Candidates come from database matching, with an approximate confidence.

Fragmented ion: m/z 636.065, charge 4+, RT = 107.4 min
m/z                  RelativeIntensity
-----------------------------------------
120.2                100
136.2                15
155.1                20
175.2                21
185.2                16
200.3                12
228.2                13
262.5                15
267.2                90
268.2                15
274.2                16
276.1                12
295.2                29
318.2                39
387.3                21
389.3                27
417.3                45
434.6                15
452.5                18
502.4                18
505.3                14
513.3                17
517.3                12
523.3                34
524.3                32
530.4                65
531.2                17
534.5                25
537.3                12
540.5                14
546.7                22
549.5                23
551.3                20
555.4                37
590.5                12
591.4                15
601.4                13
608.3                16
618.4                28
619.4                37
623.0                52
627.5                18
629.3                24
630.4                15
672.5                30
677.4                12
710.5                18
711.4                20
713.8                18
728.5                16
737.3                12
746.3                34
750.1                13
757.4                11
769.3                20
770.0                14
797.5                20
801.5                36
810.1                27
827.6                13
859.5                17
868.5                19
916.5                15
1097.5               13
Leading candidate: FFPGYVLVQM(+15.99)VM(+15.99)NDASWHLVR
Match confidence: secure
Mods: oxidation on M10 and oxidation on M12
Molecular formula: C118H173N29O30S2
Explained intensity: 43%
Observed mass: 2540.231 Da
Ion assignments: y1 +R 175.2 | y2 +V 274.2 | y3 +L 387.3 | y4 +H 524.3 | y5 +W 710.5 | y6 +S 797.5 | y7 +A 868.5 | y9 +ND 1097.5 | y9^2 549.5 | y10^2 +M(+15.99) 623.0 | y11^2 +V 672.5 | y12^2 +M(+15.99) 746.3 | y13^2 +Q 810.1 | y14^2 +V 859.5 | y19^3 750.1 | b2 +FF 295.2 | b6 711.4 | b12-H2O^2 713.8 | a2 267.2 | b16^2 or y15^2 916.5 | immonium F 120.2 | immonium Y 136.2

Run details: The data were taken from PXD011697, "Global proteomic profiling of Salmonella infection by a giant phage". Conditions of this sample: organism: Salmonella enterica serovar Typhimurium; material: cells; medium: M9CA medium with glucose. Digestion: trypsin. Run on Orbitrap Fusion Lumos. Fragment masses are of low resolution, good to about 0.5 m/z.